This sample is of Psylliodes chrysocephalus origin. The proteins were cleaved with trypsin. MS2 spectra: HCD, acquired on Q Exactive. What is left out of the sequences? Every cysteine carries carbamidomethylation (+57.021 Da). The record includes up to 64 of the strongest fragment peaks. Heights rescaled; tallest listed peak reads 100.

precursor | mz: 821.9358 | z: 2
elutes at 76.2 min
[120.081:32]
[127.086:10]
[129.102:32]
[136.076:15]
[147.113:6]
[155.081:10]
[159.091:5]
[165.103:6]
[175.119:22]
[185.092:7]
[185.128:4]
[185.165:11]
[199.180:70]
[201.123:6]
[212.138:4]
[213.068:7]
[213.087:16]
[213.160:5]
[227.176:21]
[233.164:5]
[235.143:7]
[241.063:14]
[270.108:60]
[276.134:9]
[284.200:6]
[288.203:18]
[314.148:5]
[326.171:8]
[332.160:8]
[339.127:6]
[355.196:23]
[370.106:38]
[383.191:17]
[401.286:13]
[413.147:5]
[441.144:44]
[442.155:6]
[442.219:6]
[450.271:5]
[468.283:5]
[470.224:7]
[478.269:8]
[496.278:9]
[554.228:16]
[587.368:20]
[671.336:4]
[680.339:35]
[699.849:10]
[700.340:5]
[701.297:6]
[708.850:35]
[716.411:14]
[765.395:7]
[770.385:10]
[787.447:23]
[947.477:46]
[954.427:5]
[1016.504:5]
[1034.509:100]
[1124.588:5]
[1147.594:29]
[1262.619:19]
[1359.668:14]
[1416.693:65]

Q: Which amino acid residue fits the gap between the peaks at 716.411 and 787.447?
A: Spacing 71.036 -> alanine (A), residue mass 71.037.

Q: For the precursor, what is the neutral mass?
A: 1641.857 Da, obtained as 2 × (m/z − 1.00728).

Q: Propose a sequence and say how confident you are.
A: LIGPDLSCAEWILR
Confidence: 99%

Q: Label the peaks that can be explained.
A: 127.086 [GP-CO internal] | 155.081 [GP internal] | 159.091 [immonium W] | 175.119 [y1] | 185.092 [PD-CO internal] | 199.180 [a2] | 201.123 [LS internal] | 213.087 [PD internal] | 227.176 [b2] | 270.108 [GPD internal] | 284.200 [b3] | 288.203 [y2] | 326.171 [PDL internal] | 383.191 [IGPD internal] | 401.286 [y3] | 468.283 [a5] | 478.269 [b5-H2O] | 496.278 [b5] | 587.368 [y4] | 671.336 [y11-H2O 2+] | 680.339 [y11 2+] | 699.849 [y12-H2O 2+] | 700.340 [y12-NH3 2+] | 708.850 [y12 2+] | 716.411 [y5] | 765.395 [y13 2+] | 787.447 [y6] | 947.477 [y7] | 1016.504 [y8-H2O] | 1034.509 [y8] | 1147.594 [y9] | 1262.619 [y10] | 1359.668 [y11] | 1416.693 [y12]

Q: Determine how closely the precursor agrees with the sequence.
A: The theoretical value, m/z 821.9347, yields a relative error of +1.3 ppm.